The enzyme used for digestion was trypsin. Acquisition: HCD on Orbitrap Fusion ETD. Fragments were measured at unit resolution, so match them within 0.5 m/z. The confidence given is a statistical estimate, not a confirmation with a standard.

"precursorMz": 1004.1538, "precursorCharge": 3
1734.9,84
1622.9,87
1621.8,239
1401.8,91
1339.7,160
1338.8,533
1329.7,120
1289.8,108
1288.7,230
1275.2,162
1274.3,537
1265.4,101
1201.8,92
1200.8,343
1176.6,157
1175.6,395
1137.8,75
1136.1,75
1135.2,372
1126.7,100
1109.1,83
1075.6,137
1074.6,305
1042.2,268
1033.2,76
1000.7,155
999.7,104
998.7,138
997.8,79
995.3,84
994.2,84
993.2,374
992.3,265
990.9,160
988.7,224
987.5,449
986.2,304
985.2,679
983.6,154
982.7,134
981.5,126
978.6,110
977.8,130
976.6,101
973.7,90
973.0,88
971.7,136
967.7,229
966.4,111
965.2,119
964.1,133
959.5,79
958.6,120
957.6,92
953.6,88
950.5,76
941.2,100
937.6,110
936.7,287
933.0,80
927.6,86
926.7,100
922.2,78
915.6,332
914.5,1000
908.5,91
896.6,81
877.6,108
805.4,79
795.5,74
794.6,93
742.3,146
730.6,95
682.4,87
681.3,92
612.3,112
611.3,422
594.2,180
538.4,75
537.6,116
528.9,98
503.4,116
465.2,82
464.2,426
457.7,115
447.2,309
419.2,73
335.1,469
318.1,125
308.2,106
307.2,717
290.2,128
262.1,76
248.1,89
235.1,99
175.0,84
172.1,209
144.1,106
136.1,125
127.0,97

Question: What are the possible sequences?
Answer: (+57.02)-NYEFMWNPHLGYILTC(+57.02)PSNLGTGLR
Probability correct: 85%

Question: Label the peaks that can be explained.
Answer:
ion	m/z
Y immonium	136.1
a_1	144.1
b_1	172.1
y_1	175.0
a_2	307.2
b_2-NH3	318.1
b_2	335.1
b_3-NH3	447.2
b_3	464.2
b_3 iso1	465.2
y_5	503.4
b_4-NH3	594.2
b_4	611.3
b_4 iso1	612.3
b_5	742.3
b_12²⁺	805.4
y_9	914.5
y_9 iso1	915.6
y_17²⁺	936.7
y_18²⁺	985.2
y_19-H2O²⁺	1033.2
y_19²⁺	1042.2
y_10	1074.6
y_10 iso1	1075.6
y_20²⁺	1135.2
y_11	1175.6
y_11 iso1	1176.6
y_21²⁺	1200.8
y_22²⁺	1274.3
y_12	1288.7
y_12 iso1	1289.8
y_23-H2O²⁺	1329.7
y_23²⁺	1338.8
y_13	1401.8
y_15	1621.8
y_15 iso1	1622.9
y_16	1734.9

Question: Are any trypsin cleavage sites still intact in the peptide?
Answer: Zero missed sites.